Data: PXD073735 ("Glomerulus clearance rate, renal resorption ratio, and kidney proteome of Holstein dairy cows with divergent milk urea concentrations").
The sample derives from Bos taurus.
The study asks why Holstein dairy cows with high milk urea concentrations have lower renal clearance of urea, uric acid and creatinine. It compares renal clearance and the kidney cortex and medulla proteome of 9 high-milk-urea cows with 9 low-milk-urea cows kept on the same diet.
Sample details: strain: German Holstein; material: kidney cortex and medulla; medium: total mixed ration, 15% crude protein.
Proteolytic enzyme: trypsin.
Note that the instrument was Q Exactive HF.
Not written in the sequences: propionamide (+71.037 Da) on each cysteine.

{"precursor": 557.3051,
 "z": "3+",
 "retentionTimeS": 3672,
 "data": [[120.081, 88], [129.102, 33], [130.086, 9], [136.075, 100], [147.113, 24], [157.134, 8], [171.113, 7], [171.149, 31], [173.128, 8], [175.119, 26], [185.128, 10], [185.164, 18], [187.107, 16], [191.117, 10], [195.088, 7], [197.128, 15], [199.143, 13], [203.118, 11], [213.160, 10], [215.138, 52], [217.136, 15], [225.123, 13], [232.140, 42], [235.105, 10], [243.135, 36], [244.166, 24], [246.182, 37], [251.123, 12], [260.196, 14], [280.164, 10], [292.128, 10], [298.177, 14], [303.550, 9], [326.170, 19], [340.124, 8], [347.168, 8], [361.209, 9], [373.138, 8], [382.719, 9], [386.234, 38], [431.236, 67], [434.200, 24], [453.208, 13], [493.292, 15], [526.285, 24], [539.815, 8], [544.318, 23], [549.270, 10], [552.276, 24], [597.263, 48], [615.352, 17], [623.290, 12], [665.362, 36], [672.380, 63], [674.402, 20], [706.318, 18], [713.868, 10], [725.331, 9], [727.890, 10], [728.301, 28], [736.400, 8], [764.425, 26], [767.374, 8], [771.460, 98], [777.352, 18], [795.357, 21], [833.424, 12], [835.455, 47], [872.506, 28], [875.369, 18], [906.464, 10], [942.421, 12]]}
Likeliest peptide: SHDIVLVAYGALGAQR [99%]
Modifications: none
Elemental formula: C74H120N22O22
Monoisotopic mass: 1668.8948 Da
Error: -0.8 ppm
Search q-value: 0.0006
Precursor neutral mass: 1668.893 Da
Explained peaks: 136.075: imm Y, 431.236: y4, 672.380: y7, 835.455: b8, 665.362: b6, 764.425: b7, 175.119: y1, 552.276: b5, 544.318: y5, 615.352: y6, 453.208: b4, 292.128: internal AYG, 906.464: y9, 382.719: b7^2, 340.124: b3